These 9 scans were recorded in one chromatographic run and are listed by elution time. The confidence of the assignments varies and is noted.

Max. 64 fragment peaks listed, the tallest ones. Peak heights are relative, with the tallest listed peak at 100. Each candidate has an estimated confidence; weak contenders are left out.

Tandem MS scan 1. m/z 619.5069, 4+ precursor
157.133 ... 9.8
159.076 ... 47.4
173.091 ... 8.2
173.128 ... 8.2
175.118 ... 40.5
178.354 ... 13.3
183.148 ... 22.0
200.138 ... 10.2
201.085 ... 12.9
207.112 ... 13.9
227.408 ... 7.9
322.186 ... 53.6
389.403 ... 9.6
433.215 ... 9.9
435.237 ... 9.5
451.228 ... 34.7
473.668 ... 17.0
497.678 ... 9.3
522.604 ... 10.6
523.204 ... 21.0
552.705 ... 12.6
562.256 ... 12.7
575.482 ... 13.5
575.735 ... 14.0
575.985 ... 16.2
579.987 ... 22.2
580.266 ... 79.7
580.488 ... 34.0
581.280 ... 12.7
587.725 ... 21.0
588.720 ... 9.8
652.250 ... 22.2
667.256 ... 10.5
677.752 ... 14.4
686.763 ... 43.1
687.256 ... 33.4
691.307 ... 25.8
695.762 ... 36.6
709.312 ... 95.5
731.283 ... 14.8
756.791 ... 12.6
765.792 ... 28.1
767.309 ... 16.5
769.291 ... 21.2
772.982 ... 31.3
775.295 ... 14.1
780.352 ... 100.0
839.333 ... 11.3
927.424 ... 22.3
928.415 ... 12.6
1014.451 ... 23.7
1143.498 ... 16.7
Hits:
  SAPLSHNSQEVEESFAEEEFR and an iron(III) ion in place of three protons (+52.911 Da), position not fixed by the fragments	0.90
Peaks accounted for: 175.118 -> y1; 322.186 -> y2; 451.228 -> y3; 580.266 -> y4; 709.312 -> y5; 780.352 -> y6; 927.424 -> y7; 1014.451 -> y8; 1143.498 -> y9; 772.982 -> y19 3+; 579.987 -> y19 4+; 159.076 -> b2; 552.705 -> b10 2+; 731.283 -> b13 2+; 433.215 -> y3-H2O; 562.256 -> y4-H2O; 691.307 -> y5-H2O; 765.792 -> b14-H2O 2+; 839.333 -> b15-H2O 2+; 173.091 -> AE-CO internal; 201.085 -> AE internal; 435.237 -> PLSH internal

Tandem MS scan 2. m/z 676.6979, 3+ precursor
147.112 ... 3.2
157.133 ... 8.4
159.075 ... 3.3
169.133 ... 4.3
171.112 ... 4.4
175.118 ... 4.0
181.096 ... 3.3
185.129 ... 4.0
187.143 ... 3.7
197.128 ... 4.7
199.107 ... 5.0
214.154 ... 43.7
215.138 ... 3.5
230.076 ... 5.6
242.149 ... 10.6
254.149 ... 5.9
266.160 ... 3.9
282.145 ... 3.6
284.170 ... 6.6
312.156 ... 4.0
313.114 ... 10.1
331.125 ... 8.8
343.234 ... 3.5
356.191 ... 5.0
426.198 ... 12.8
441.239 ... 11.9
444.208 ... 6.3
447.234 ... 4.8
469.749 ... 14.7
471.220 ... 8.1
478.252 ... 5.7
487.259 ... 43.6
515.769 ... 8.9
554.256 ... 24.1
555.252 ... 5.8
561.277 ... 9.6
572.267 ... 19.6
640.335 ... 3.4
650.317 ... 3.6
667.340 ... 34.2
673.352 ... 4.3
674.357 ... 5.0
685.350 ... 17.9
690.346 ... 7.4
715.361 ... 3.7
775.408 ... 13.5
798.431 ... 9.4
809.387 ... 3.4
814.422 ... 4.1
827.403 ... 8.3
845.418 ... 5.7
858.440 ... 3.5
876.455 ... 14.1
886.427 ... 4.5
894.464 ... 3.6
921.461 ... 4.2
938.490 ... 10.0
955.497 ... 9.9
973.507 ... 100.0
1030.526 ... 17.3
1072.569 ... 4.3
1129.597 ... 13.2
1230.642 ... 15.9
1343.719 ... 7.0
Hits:
  [+57.0215]-ALNDTIITGVPTTINYHK	0.75
Peaks accounted for: 147.112 -> y1; 284.170 -> y2; 447.234 -> y3; 561.277 -> y4; 674.357 -> y5; 775.408 -> y6; 876.455 -> y7; 973.507 -> y8; 487.259 -> y8 2+; 1072.569 -> y9; 1129.597 -> y10; 1230.642 -> y11; 1343.719 -> y12; 242.149 -> b2; 356.191 -> b3; 471.220 -> b4; 572.267 -> b5; 685.350 -> b6; 798.431 -> b7; 266.160 -> y2-H2O; 858.440 -> y7-H2O; 955.497 -> y8-H2O; 478.252 -> y8-H2O 2+; 554.256 -> b5-H2O; 667.340 -> b6-H2O; 938.490 -> b9-H2O; 214.154 -> a2; 159.075 -> TG internal; 169.133 -> VP-CO internal; 171.112 -> PT-CO internal; 181.096 -> PT-H2O internal; 187.143 -> TI-CO internal; 197.128 -> VP internal; 199.107 -> PT internal; 215.138 -> TI internal; 230.076 -> ND internal; 254.149 -> GVP internal; 313.114 -> NDT-H2O internal; 331.125 -> NDT internal; 444.208 -> LNDT internal; 690.346 -> PTTINY internal

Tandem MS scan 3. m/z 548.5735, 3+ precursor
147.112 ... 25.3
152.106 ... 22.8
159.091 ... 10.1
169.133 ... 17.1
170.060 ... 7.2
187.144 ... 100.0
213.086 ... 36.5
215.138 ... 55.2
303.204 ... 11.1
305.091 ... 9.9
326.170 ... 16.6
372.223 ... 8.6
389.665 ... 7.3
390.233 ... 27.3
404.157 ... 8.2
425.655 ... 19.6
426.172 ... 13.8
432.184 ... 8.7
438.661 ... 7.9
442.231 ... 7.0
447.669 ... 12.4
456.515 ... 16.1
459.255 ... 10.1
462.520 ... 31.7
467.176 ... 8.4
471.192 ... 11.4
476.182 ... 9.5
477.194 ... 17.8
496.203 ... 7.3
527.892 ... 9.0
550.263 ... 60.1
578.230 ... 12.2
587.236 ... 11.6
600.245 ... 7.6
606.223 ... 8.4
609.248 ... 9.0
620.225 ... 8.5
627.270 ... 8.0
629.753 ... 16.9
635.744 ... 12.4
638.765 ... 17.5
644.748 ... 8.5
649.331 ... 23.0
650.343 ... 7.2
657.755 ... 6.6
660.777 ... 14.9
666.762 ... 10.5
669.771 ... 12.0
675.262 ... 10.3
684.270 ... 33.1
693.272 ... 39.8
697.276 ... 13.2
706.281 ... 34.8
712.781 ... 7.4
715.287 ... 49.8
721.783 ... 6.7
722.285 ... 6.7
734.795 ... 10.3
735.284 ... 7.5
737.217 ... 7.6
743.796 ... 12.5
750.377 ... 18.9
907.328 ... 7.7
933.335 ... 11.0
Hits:
  LTPDLWDTVC[+57.0215]SGVK and an iron(III) ion in place of three protons (+52.911 Da), position not fixed by the fragments	0.90
Peaks accounted for: 147.112 -> y1; 303.204 -> y3; 152.106 -> y3 2+; 390.233 -> y4; 550.263 -> y5; 649.331 -> y6; 750.377 -> y7; 609.248 -> y10 2+; 666.762 -> y11 2+; 715.287 -> y12 2+; 477.194 -> y12 3+; 215.138 -> b2; 372.223 -> y4-H2O; 600.245 -> y10-H2O 2+; 657.755 -> y11-H2O 2+; 706.281 -> y12-H2O 2+; 187.144 -> a2; 213.086 -> PD internal; 305.091 -> C[+57.0215]SG internal; 326.170 -> PDL internal; 404.157 -> VC[+57.0215]SG internal; 159.091 -> imm. W

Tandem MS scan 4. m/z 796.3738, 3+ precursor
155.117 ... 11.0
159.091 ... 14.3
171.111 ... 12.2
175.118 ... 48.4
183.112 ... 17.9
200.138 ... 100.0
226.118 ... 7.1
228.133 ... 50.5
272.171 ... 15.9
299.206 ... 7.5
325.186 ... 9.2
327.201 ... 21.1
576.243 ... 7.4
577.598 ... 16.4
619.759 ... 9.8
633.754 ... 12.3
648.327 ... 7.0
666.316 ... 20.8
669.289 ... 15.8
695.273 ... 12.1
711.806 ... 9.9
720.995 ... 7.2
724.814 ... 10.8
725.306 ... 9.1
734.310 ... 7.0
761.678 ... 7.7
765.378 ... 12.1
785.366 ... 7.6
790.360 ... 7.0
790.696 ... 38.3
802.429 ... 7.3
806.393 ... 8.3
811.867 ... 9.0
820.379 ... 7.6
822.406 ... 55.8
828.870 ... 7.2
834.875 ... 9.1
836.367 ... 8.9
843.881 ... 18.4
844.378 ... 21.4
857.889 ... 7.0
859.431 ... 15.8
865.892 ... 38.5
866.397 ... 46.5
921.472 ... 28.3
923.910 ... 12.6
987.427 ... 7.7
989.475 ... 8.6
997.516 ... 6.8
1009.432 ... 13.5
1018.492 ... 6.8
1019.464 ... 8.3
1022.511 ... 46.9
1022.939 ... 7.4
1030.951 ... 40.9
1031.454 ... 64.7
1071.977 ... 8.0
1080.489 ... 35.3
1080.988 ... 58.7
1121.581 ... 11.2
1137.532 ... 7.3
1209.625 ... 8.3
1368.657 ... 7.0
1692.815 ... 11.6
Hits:
  NLVSQDPVQC[+57.0215]SVTVGVSQFER and a calcium ion in place of two protons (+37.947 Da), position not fixed by the fragments	0.90
Peaks accounted for: 175.118 -> y1; 226.118 -> y3 2+; 666.316 -> y5; 765.378 -> y6; 822.406 -> y7; 921.472 -> y8; 1022.511 -> y9; 1121.581 -> y10; 1368.657 -> y12; 1692.815 -> y15; 987.427 -> y17 2+; 1030.951 -> y18 2+; 1080.489 -> y19 2+; 228.133 -> b2; 327.201 -> b3; 695.273 -> b6; 1019.464 -> b9; 1071.977 -> y19-NH3 2+; 200.138 -> a2; 299.206 -> a3; 790.360 -> p-H2O 3+; 790.696 -> p-NH3 3+; 325.186 -> PVQ internal; 1031.454 -> y18 2+ 13C; 1080.988 -> y19 2+ 13C

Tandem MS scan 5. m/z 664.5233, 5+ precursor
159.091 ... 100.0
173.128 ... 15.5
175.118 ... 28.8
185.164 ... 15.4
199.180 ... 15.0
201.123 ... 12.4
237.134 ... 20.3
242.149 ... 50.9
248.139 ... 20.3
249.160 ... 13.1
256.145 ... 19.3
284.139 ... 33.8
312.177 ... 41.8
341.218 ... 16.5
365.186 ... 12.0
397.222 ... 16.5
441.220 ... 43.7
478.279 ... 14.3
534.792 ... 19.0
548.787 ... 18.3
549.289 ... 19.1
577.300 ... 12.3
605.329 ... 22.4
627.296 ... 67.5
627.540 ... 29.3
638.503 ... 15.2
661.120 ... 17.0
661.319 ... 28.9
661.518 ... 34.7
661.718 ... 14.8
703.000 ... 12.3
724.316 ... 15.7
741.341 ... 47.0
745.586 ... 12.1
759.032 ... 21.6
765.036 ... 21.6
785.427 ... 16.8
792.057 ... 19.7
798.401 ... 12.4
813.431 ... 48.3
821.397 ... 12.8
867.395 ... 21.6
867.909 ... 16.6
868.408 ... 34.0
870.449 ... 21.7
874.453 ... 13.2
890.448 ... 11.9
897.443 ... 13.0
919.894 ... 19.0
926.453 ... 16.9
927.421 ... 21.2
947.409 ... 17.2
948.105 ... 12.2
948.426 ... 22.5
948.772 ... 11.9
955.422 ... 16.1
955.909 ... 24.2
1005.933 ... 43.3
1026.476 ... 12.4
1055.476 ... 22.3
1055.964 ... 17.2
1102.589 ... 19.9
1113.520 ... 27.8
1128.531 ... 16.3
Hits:
  IQVHPTHPWLVTADDSDH[+57.0215]VSVWNWEHR	0.55
  IQVHPTHPWLVTADD[+57.0215]SDHVSVWNWEHR	0.05
  IQVHPTHPWLVTADDSD[+57.0215]HVSVWNWEHR	0.05
  IQVHPTHPWLVTAD[+57.0215]DSDHVSVWNWEHR	0.05
Localization is not certain.
Peaks accounted for (best match): 175.118 -> y1; 312.177 -> y2; 441.220 -> y3; 627.296 -> y4; 741.341 -> y5; 927.421 -> y6; 1113.520 -> y8; 919.894 -> y14 2+; 1005.933 -> y16 2+; 1055.476 -> y17 2+; 242.149 -> b2; 341.218 -> b3; 478.279 -> b4; 813.431 -> b7; 548.787 -> b9 2+; 605.329 -> b10 2+; 703.000 -> b18 3+; 765.036 -> b20 3+; 724.316 -> y5-NH3; 890.448 -> b16-H2O 2+; 661.120 -> p-NH3 5+; 173.128 -> VT-CO internal; 201.123 -> VT internal; 237.134 -> VH internal; 256.145 -> PW-CO internal; 284.139 -> PW internal; 397.222 -> PWL internal; 159.091 -> imm. W; 549.289 -> b9 2+ 13C; 661.319 -> p-NH3 5+ 13C; 661.518 -> p-NH3 5+ 13C2; 661.718 -> p-NH3 5+ 13C3

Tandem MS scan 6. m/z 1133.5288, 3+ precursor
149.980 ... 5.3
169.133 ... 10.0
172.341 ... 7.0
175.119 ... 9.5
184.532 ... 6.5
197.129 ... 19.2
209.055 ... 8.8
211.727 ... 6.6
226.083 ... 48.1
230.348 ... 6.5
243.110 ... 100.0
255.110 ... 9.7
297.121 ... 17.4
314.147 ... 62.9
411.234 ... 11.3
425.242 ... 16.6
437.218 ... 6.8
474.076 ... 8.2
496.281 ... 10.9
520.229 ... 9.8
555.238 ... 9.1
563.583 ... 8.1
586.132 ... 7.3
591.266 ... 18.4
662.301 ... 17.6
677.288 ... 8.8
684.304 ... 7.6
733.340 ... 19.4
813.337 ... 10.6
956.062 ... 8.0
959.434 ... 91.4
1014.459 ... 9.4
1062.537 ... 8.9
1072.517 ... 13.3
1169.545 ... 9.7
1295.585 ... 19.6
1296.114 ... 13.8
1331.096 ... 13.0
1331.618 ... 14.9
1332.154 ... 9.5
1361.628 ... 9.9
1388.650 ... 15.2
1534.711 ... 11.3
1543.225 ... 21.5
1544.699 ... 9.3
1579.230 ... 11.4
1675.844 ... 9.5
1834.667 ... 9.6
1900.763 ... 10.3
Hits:
  NQAPVLDAPFANHLGN[+0.9840]GYSASSNLPEAAADEEK	0.40
  NQAPVLDAPFANHLGNGYSASSN[+0.9840]LPEAAADEEK	0.35
  NQAPVLDAPFAN[+0.9840]HLGNGYSASSNLPEAAADEEK	0.10
Localization is not certain.
Peaks accounted for (best match): 520.229 -> y4; 591.266 -> y5; 662.301 -> y6; 733.340 -> y7; 959.434 -> y9; 1072.517 -> y10; 1295.585 -> y25 2+; 1331.096 -> y26 2+; 1543.225 -> y30 2+; 243.110 -> b2; 314.147 -> b3; 1169.545 -> y11-NH3; 1534.711 -> y30-NH3 2+; 226.083 -> b2-NH3; 297.121 -> b3-NH3; 169.133 -> PV-CO internal; 197.129 -> PV internal; 425.242 -> PVLD internal; 496.281 -> PVLDA internal; 555.238 -> PEAAAD internal

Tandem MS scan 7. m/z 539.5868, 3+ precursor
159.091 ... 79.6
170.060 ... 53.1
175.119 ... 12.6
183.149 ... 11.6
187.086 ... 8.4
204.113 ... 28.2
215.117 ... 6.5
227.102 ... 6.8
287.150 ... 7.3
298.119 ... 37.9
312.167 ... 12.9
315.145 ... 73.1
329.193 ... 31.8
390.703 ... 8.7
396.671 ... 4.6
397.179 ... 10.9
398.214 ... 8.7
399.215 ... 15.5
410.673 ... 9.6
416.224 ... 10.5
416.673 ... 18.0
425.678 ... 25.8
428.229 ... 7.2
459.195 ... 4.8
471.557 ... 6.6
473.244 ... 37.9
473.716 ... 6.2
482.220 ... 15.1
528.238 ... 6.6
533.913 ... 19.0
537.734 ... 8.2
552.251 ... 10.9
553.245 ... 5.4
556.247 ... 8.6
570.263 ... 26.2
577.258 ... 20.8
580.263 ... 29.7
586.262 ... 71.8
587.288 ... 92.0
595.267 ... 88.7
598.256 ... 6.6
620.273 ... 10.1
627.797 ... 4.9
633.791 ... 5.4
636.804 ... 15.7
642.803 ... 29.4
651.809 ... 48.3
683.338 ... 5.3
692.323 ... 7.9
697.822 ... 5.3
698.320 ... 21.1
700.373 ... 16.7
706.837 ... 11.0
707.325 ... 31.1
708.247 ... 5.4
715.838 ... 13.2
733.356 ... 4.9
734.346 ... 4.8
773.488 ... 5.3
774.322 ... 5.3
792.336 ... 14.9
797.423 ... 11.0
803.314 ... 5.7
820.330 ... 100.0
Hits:
  WQIPEIPLNGSPGR and an iron(III) ion in place of three protons (+52.911 Da), position not fixed by the fragments	0.90
Peaks accounted for: 175.119 -> y1; 329.193 -> y3; 416.224 -> y4; 473.244 -> y5; 587.288 -> y6; 700.373 -> y7; 797.423 -> y8; 399.215 -> y8 2+; 595.267 -> y11 2+; 397.179 -> y11 3+; 651.809 -> y12 2+; 715.838 -> y13 2+; 315.145 -> b2; 428.229 -> b3; 820.330 -> b6; 215.117 -> y2-NH3; 312.167 -> y3-NH3; 398.214 -> y4-H2O; 570.263 -> y6-NH3; 683.338 -> y7-NH3; 390.703 -> y8-NH3 2+; 537.734 -> y10-H2O 2+; 586.262 -> y11-H2O 2+; 642.803 -> y12-H2O 2+; 706.837 -> y13-H2O 2+; 707.325 -> y13-NH3 2+; 298.119 -> b2-NH3; 287.150 -> a2; 533.913 -> p-NH3 3+; 159.091 -> imm. W

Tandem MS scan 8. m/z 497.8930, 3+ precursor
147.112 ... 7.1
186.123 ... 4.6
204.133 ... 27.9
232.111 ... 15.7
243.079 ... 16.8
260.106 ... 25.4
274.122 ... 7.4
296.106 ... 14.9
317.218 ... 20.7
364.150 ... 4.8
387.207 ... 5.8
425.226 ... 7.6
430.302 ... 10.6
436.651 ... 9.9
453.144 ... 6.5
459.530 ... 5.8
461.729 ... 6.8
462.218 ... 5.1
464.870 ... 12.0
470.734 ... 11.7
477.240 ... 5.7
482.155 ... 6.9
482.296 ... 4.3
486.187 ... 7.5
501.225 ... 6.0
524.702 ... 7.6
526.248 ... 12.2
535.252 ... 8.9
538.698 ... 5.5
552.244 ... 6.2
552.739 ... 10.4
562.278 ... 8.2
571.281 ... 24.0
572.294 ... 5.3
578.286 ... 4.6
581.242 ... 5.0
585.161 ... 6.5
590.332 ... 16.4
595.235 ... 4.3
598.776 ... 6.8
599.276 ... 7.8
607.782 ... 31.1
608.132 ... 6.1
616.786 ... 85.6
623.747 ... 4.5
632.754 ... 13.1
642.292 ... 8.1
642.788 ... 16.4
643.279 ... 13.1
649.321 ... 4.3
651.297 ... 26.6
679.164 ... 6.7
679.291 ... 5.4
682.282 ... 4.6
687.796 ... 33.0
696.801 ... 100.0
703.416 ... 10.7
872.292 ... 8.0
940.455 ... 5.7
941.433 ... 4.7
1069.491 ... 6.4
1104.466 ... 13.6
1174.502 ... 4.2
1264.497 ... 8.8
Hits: unassigned

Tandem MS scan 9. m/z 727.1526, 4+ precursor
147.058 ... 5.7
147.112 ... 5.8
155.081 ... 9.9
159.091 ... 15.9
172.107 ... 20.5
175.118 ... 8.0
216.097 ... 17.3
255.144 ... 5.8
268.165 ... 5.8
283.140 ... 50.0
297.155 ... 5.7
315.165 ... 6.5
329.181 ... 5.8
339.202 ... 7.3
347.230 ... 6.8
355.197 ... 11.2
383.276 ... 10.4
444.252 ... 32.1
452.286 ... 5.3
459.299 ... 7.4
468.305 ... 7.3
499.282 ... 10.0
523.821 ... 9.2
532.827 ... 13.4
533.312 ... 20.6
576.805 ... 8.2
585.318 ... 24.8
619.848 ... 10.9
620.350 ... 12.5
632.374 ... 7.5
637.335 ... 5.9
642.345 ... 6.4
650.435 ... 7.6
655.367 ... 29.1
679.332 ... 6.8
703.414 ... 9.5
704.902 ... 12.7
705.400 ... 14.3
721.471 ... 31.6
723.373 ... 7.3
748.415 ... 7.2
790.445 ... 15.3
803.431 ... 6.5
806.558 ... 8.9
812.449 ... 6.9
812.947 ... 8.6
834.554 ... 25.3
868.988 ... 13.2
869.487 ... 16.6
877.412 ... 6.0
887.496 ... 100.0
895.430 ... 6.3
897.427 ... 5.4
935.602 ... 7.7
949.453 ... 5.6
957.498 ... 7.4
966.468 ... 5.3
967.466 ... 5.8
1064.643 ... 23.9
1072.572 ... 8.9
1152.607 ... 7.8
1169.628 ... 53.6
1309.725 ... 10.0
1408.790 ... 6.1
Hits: none found

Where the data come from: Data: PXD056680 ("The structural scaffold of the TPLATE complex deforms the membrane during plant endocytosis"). Derived from Arabidopsis thaliana. The study determines the structure and flexibility of the plant TPLATE endocytic complex by integrative structural approaches including crosslinking mass spectrometry. The enzyme used for digestion was trypsin.